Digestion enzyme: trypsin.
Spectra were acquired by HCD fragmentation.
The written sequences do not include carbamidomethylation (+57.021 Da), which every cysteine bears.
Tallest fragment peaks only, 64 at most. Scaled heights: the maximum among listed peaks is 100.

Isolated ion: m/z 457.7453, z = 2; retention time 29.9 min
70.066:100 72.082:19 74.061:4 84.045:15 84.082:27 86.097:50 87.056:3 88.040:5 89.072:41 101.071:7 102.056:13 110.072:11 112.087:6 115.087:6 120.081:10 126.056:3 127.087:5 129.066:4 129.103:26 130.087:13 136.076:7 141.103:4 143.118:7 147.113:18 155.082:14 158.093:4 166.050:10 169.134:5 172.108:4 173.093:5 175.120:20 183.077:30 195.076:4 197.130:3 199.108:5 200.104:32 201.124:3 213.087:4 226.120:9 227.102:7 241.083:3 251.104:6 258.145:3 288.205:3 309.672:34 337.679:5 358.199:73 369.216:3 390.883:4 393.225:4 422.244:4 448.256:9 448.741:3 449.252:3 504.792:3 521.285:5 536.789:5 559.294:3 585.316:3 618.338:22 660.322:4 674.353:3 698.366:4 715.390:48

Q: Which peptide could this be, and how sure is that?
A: AQPPQAFR
Estimated probability: 0.98

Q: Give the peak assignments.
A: 70.066 -> Imm-P; 84.045 -> Imm-Q-17; 101.071 -> Imm-Q; 112.087 -> Imm-R-17; 120.081 -> Imm-F; 158.093 -> y1-17; 172.108 -> a2; 175.120 -> y1; 183.077 -> b2-17; 200.104 -> b2; 226.120 -> int QP; 309.672 -> y5^2; 358.199 -> y6^2; 393.225 -> y3; 448.741 -> precursor-18^2; 521.285 -> y4; 618.338 -> y5; 698.366 -> y6-17; 715.390 -> y6